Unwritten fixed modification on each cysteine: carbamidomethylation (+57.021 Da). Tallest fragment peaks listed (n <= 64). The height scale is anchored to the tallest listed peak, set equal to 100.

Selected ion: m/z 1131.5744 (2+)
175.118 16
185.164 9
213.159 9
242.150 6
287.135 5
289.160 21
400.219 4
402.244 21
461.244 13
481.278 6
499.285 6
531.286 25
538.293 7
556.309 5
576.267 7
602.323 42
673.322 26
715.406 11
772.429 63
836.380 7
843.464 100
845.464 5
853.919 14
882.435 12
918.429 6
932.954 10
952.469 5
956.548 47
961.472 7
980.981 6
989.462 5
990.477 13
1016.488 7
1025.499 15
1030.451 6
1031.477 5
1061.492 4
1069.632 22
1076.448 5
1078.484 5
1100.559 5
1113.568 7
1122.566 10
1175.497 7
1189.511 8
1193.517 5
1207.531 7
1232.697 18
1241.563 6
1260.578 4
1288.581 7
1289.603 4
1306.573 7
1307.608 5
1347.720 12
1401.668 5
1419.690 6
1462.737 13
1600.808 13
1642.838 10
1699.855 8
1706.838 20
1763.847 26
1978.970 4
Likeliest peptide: LVAGGTGPM[Oxidation]DDYLIAGLAEINR
Certainty: 95%
Theoretical neutral mass: 2261.1362 Da; Bonds covered: 18 of 21; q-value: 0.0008; Neutral mass: 2261.134 Da; Termini: one end was not made by the enzyme
What each peak is: 175.118 y1; 185.164 a2; 213.159 b2; 242.150 internal IAG; 287.135 internal AGGT; 289.160 y2; 402.244 y3; 481.278 b6-H2O; 499.285 b6; 531.286 y4; 538.293 b7-H2O; 556.309 b7; 602.323 y5; 715.406 y6; 772.429 y7; 843.464 y8; 853.919 y15++; 882.435 y16++; 932.954 y17++; 952.469 y18-H2O++; 956.548 y9; 961.472 y18++; 1016.488 y20-H2O++; 1025.499 y20++; 1030.451 b11; 1069.632 y10; 1122.566 prec-H2O++; 1175.497 b12-H2O; 1193.517 b12; 1232.697 y11; 1288.581 b13-H2O; 1347.720 y12; 1401.668 b14-H2O; 1462.737 y13; 1642.838 y15-CH4SO; 1699.855 y16-CH4SO; 1706.838 y15; 1763.847 y16

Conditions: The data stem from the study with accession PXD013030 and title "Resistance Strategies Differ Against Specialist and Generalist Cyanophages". The sample: organism: Synechococcus; treatment: cyanophage infection. Protein digestion was performed with trypsin. Fragmentation by HCD; spectra measured on Q Exactive.